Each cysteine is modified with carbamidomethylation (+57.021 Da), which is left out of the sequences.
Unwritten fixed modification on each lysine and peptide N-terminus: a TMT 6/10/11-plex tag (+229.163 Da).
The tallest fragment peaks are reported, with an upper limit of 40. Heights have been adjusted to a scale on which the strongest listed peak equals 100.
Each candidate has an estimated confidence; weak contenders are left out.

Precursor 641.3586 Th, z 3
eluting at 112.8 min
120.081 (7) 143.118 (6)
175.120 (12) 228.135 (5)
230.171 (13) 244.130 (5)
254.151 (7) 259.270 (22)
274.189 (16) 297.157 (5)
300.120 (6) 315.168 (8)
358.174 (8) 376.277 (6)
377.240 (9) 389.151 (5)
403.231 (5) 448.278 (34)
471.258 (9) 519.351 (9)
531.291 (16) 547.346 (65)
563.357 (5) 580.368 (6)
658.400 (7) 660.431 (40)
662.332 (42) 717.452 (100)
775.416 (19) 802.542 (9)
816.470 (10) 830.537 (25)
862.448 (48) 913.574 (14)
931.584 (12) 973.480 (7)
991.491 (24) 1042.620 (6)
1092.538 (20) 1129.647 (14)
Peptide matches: {"FAVLGLTESLMQEVR": 0.99}
Modified residues: only the fixed ones; Chemical formula: C83[13C]4H145N20[15N]O25S; Calculated monoisotopic mass: 1921.0546 Da; Precursor mass error: -0.3 ppm; Matched intensity: 83%; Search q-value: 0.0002; From protein: Uncharacterized oxidoreductase YoxD (yoxD, P14802); Protein's organism: Bacillus subtilis; Order not fixed by the main ion series: none
Fragment annotation:
175.120	y(1)
274.189	y(2)
403.231	y(3)
531.291	y(4)
662.332	y(5)
775.416	y(6)
862.448	y(7)
991.491	y(8)
1092.538	y(9)
377.240	b(1)
448.278	b(2)
547.346	b(3)
660.431	b(4)
717.452	b(5)
830.537	b(6)
931.584	b(7)
973.480	y(8)-H2O
913.574	b(7)-H2O
1042.620	b(8)-H2O
1129.647	b(9)-H2O
519.351	a(3)
802.542	a(6)
389.151	int MQE
120.081	Imm-F
230.171	tag ion

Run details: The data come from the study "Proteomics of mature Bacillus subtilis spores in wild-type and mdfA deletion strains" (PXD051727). The analysed material came from Bacillus subtilis PY79. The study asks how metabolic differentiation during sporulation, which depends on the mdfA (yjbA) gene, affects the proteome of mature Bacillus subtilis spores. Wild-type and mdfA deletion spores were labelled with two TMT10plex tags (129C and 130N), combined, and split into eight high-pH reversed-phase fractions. The sample: strain: PY79; material: mature spores; extract: high pH reversed-phase peptide fraction; fraction: 7. For digestion, trypsin was used. Instrument = Orbitrap Fusion.